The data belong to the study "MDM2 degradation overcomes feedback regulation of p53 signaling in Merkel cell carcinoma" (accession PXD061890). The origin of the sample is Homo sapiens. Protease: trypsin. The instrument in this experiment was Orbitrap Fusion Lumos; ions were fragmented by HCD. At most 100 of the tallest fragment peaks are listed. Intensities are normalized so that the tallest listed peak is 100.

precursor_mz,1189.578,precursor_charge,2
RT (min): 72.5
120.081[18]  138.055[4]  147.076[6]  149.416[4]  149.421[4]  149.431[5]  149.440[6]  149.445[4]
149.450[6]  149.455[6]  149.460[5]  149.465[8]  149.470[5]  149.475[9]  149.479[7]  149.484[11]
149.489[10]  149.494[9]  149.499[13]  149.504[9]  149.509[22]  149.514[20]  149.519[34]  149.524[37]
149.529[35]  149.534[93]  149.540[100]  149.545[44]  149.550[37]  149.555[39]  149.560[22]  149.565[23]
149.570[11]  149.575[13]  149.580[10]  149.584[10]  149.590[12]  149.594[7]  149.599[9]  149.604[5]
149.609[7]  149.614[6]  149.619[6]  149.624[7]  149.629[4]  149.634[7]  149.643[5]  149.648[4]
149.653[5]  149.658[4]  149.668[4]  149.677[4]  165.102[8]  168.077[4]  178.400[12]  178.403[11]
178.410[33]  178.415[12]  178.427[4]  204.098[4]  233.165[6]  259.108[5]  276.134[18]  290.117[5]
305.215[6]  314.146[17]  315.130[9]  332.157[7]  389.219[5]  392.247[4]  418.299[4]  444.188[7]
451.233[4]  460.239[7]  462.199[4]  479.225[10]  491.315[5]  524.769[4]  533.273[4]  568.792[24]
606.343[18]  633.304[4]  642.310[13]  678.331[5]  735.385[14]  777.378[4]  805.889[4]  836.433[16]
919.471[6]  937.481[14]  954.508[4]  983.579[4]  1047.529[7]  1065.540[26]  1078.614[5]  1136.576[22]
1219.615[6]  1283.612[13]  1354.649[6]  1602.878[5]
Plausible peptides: {"(tmtpro)-SVDETTQAM(ox)AFDGIIFQGQ": "very strong"}
Modified residues: a TMTpro tag on the N-terminus and oxidation on M9
Calculated mass: 2377.1432 Da
Share of listed intensity explained: 19%
Backbone bonds with an ion: 14 of 18
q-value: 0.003
Protein: Splicing factor U2AF 65 kDa subunit (U2AF2, P26368)
Protein positions: 204-222
Taxon: Homo sapiens
Order not shown by the fragments: F11-I15
What each peak is:
ion	m/z
imm F	120.081
y1	147.076
y2	204.098
tag ion	305.215
y3-H2O	314.146
y3-NH3	315.130
y3	332.157
b1	392.247
y4-NH3	462.199
y4	479.225
b2	491.315
b3	606.343
b4	735.385
b5	836.433
b6-H2O	919.471
b6	937.481
b7-H2O	1047.529
b7	1065.540
b8	1136.576
b9-CH4SO	1219.615
b9	1283.612
b10	1354.649